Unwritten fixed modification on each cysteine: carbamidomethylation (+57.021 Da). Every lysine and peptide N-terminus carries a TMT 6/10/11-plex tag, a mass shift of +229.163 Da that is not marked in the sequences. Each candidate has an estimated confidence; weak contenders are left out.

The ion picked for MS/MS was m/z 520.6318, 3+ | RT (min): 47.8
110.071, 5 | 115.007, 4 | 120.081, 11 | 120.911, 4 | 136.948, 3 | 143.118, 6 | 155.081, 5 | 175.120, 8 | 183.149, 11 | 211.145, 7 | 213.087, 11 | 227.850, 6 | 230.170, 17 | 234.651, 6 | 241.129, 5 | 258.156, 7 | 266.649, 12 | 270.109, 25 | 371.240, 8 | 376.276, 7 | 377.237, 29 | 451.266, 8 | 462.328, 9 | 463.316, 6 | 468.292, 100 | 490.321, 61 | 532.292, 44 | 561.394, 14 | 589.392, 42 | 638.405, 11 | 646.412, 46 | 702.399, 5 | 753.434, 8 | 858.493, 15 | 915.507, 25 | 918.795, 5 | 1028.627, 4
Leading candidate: FLVGPDGIPIM(+15.99)R
Probability: 0.99
Error: -0.5 ppm
Explained intensity: 86%
Cleavages seen: 8 of 11
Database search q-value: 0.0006
Protein match: Glutathione peroxidase 3 (GPX3, P22352)
Location: 186-197
Species: Homo sapiens
Observed mass: 1558.874 Da
Order not fixed by the main ion series: P5-D6, P9-M11
Peak annotations:
| m/z | ion |
|---|---|
| 120.081 | imm F |
| 155.081 | int GP |
| 175.120 | y1 |
| 183.149 | int IP-CO |
| 211.145 | int IP |
| 213.087 | int PD |
| 230.170 | whole tag |
| 234.651 | y4-CH4SO(2+) |
| 258.156 | y2-CH4SO |
| 266.649 | y4(2+) |
| 270.109 | int GPD |
| 371.240 | y3-CH4SO |
| 377.237 | b1 |
| 462.328 | a2 |
| 468.292 | y4-CH4SO |
| 490.321 | b2 |
| 532.292 | y4 |
| 561.394 | a3 |
| 589.392 | b3 |
| 646.412 | b4 |
| 702.399 | y6 |
| 858.493 | b6 |
| 915.507 | b7 |

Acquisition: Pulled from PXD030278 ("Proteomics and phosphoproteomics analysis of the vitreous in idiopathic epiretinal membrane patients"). Sample from Homo sapiens. Experimental condition: material: vitreous humor. For digestion, trypsin was used. Mass spectrometer: Orbitrap Exploris 480. Fragmentation method: HCD.